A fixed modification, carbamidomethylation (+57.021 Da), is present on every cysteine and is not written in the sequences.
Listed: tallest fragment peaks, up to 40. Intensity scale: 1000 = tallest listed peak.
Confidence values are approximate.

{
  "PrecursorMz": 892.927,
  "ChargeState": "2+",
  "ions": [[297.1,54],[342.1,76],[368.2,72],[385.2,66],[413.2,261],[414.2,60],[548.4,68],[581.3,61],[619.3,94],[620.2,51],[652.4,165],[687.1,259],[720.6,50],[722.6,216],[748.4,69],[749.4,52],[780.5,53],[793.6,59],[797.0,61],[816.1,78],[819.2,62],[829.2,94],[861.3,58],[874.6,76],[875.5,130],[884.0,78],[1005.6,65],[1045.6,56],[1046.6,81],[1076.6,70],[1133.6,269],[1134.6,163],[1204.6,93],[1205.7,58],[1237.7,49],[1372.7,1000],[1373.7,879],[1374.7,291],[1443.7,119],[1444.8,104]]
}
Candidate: GAAAAAPAAGADAAEAGEGSAK, firm, 99%
Formula: C72H117N23O30
Calculated monoisotopic mass: 1783.8337 Da
Matched intensity: 80%
Protein: SAM-dependent MTase RsmB/NOP-type domain-containing protein (CHLRE_06g273413v5, A0A2K3DNJ8)
Protein positions: 761-782
Precursor neutral mass: 1783.839 Da
Order taken from the database: G1-A2, P7-A8, D12-A14, G17-K22
Peak assignments: 342.1: b5; 385.2: a6; 413.2: b6; 414.2: b6 iso1; 548.4: y6; 581.3: b8; 619.3: y7; 652.4: b9; 687.1: y16²⁺; 722.6: y17²⁺; 748.4: y8; 780.5: b11; 793.6: y19²⁺; 829.2: y20²⁺; 884.0: precursor-H2O²⁺; 1005.6: y11; 1076.6: y12; 1133.6: y13; 1134.6: y13 iso1; 1204.6: y14; 1205.7: y14 iso1; 1237.7: b16; 1372.7: y16; 1373.7: y16 iso1; 1443.7: y17; 1444.8: y17 iso1

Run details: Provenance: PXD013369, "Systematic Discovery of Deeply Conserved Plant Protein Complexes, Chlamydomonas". Sample from Chlamydomonas reinhardtii. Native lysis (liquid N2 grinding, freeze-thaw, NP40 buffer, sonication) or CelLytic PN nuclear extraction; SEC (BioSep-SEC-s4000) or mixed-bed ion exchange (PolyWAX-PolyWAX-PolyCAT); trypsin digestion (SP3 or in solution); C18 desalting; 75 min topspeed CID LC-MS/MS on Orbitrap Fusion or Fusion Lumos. Experimental condition: run type: fraction series; strain: UTEX 2337 (cell wall-less); material: whole cells; extract: nuclear extract (CelLytic PN kit); method: size exclusion fractionation (BioSep-SEC-s4000), Orbitrap Fusion; fraction: 27. Digestion: trypsin. MS2 resolution: low (0.5 m/z tolerance).